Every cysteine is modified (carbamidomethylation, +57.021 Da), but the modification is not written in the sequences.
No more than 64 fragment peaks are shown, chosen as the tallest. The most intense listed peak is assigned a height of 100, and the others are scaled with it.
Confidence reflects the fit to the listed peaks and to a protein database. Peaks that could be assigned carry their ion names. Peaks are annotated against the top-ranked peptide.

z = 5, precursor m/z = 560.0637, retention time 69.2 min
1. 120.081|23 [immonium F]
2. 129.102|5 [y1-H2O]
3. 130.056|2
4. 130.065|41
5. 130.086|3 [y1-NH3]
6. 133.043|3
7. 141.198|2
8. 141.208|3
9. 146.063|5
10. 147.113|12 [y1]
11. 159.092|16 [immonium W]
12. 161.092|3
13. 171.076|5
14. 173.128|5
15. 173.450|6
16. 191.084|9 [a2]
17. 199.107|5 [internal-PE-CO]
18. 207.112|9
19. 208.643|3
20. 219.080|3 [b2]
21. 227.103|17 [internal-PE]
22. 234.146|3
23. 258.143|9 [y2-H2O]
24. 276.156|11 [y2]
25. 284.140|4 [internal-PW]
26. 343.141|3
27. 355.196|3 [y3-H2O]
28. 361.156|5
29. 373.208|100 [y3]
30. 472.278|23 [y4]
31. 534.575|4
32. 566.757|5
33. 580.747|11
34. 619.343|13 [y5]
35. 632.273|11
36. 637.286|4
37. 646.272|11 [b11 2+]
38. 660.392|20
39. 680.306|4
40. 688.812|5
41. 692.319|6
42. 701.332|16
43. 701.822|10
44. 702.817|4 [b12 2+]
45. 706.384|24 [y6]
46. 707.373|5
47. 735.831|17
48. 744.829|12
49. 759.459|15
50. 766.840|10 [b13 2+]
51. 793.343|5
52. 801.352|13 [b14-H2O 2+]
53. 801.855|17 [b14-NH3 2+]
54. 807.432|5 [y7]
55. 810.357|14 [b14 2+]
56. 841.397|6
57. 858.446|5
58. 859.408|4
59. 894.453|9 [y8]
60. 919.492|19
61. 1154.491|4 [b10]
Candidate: MSSEMHSLHNHLQSPWSTSFVPEK
Chance of being right: 0.99
Mods: none; Monoisotopic mass: 2795.2796 Da; Error: +0.9 ppm; Explained intensity: 56%; Observed mass: 2795.282 Da; Residues whose order the peaks leave open: M1-S2, S3-N10, P15-W16

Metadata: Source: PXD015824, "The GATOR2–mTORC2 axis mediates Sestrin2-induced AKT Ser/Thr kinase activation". The material is from Homo sapiens. Conditions of this sample: strain: HepG2; material: cell lysate; extract: anti-Flag pull-down; time: 24 h after adenovirus. The protein sample was treated with trypsin for digestion. Acquisition details: instrument Orbitrap Fusion, fragmentation HCD.